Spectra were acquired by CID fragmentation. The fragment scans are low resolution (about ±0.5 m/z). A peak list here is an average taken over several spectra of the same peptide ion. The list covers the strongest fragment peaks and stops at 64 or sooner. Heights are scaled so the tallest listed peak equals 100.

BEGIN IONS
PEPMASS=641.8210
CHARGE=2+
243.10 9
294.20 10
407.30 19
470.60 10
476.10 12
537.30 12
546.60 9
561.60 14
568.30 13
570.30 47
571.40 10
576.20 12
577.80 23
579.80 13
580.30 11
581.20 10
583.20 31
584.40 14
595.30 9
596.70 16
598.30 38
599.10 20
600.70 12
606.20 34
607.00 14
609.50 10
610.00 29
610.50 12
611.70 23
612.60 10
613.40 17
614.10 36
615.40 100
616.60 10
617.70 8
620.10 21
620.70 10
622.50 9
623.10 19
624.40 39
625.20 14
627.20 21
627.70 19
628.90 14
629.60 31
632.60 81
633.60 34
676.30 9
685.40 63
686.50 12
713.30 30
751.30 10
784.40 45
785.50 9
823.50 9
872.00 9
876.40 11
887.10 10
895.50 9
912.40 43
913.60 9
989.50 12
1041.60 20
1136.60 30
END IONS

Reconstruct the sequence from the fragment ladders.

With m/z 641.8210 and charge 2+, the precursor has a neutral mass of 1281.627 Da.

y series | from C-terminus | start H2O + H+ (19.018):
y2 294.20: +275.18 = tentatively F + K/Q, or K/Q + M(+15.99), order unknown
y3 407.30: +113.10 = L/I
y4 570.30: +163.00 = Y
y5 685.40: +115.10 = D
y6 784.40: +99.00 = V
y7 912.40: +128.00 = K/Q
y8 1041.60: +129.20 = E
Interval from the last y ion to the full peptide (MH+): 241.03 = tentatively K/Q + L/I, order unknown

With a proton (1.007) as the starting point, the b ladder from the N-terminus reads:
b ion 598.30: +597.29 = a gap, left open
b ion 713.30: +115.00 = D
b ion 876.40: +163.10 = Y
b ion 989.50: +113.10 = L/I
b ion 1136.60: +147.10 = possibly F, or M(+15.99)
MH+ minus water minus the last b ion: 128.02 = K/Q

Result: [241.03 Da]E(K/Q)VDYL[147.10 Da](K/Q), incomplete where a mass is shown. Mass does not tell L from I, so L stands for either.

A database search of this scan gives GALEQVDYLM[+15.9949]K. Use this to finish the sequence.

241.03: GAL, 241.143 by calculation
147.10: M[+15.9949], 147.035 by calculation
Calculated mass 1281.627 Da; observed 1281.627 Da.

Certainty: 0.99
Explained peaks:
m/z 294.20: y2+
m/z 407.30: y3+
m/z 570.30: y4+
m/z 685.40: y5+
m/z 784.40: y6+
m/z 912.40: y7+
m/z 1041.60: y8+
m/z 577.80: y9++
m/z 613.40: y10++
m/z 598.30: b6+
m/z 713.30: b7+
m/z 876.40: b8+
m/z 989.50: b9+
m/z 1136.60: b10+
m/z 580.30: b6-H2O+
m/z 632.60: p-H2O++
m/z 571.40: y4+ 13C
m/z 686.50: y5+ 13C
m/z 785.50: y6+ 13C
m/z 913.60: y7+ 13C